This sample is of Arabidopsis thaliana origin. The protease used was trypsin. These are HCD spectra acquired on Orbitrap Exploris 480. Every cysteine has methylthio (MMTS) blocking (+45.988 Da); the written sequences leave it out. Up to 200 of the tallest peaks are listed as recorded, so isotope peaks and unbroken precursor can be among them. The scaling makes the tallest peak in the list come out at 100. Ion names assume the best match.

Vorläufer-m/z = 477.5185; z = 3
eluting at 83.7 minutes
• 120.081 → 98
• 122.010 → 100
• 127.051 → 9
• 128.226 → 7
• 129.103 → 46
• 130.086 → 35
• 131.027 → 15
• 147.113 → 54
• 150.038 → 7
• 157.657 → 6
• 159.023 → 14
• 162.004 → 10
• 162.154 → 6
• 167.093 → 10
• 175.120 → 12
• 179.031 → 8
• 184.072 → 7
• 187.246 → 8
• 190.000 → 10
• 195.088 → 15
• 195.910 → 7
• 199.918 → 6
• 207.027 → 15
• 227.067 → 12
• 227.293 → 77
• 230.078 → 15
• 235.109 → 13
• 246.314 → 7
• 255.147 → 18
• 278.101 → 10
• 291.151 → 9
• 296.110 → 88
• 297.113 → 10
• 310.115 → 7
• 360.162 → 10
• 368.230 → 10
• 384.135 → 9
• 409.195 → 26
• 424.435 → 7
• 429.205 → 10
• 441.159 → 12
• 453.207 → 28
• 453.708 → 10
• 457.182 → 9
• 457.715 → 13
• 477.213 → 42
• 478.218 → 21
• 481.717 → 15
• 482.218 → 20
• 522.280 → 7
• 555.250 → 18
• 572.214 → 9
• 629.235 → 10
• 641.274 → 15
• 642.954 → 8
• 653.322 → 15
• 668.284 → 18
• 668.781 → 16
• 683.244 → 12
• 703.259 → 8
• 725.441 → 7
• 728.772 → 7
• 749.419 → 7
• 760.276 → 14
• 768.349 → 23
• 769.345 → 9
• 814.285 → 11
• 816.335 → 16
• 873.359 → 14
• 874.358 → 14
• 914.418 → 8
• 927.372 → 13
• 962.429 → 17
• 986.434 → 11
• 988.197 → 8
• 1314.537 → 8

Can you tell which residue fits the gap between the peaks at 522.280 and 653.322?
The gap equals 131.042 and corresponds to methionine (M), which has a residue mass of 131.040.

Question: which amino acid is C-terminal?
That is lysine (K).

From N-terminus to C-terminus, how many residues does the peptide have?
12 residues in total.

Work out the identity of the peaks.
- a1, 122.010
- immonium F, 120.081
- y2, 296.110
- y1, 147.113
- y1-H2O, 129.103
- y1-NH3, 130.086
- y7^2, 453.207
- y3, 409.195
- y6, 768.349
- y9^2, 555.250
- y8, 962.429
- y11^2, 641.274
- y5, 653.322
- y8^2, 481.717
- b2, 207.027
- GH internal, 195.088
- GHDM internal, 441.159
- y2-H2O, 278.101
- y2+i, 297.113
- GH-CO internal, 167.093
- y7^2+i, 453.708
- DMI internal, 360.162
- DFGH internal, 457.182
- HDM internal, 384.135
- a2, 179.031
- y4, 522.280
- GHD internal, 310.115

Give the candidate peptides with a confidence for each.
CGDFGHDMILCK 99%

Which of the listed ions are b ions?
b2.

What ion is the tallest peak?
m/z 122.010: a1, the first residue (C), charge 1+, minus CO.